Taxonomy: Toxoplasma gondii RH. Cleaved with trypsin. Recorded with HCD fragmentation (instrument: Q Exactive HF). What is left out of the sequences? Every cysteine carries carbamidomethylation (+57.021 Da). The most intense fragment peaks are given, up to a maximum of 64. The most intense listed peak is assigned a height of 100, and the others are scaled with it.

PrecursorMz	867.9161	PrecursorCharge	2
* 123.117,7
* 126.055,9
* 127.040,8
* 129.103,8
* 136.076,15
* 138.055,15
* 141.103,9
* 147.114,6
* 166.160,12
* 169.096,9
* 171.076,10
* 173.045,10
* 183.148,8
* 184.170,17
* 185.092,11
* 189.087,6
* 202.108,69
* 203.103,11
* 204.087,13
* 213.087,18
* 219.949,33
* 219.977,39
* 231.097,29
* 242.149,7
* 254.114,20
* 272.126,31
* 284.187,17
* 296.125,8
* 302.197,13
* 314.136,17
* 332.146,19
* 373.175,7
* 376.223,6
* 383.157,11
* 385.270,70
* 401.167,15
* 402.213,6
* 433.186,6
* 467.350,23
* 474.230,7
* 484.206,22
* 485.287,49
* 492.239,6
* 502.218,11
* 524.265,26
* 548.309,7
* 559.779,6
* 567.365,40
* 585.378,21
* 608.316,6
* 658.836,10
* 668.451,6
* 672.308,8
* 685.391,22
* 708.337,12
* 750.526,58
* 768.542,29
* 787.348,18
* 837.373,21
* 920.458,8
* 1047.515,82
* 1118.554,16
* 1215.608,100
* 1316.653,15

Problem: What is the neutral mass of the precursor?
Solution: M = (m/z − 1.00728) × 2 = 1733.818 Da.

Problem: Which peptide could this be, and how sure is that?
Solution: {"STTETPAPIECTAGATK": "99%"}

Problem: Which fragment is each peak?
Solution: 129.10 -> y1-H2O | 147.11 -> y1 | 171.08 -> b2-H2O | 189.09 -> b2 | 272.13 -> b3-H2O | 314.14 -> internal TTE-H2O | 332.15 -> internal TTE | 376.22 -> y4 | 401.17 -> b4-H2O | 502.22 -> b5-H2O | 524.27 -> y10 2+ | 548.31 -> y6 | 559.78 -> y11 2+ | 608.32 -> y12 2+ | 658.84 -> y13 2+ | 672.31 -> internal PIECTA | 708.34 -> y7 | 837.37 -> y8 | 1047.52 -> y10 | 1118.55 -> y11 | 1215.61 -> y12 | 1316.65 -> y13

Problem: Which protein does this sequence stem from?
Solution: SRS34A (BN1205_018330, A0A0F7V1Z5), residues 27 to 43.

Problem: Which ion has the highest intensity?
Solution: The ion y12 accounts for m/z 1215.608: the last 12 residues (PAPIECTAGATK), charge 1+.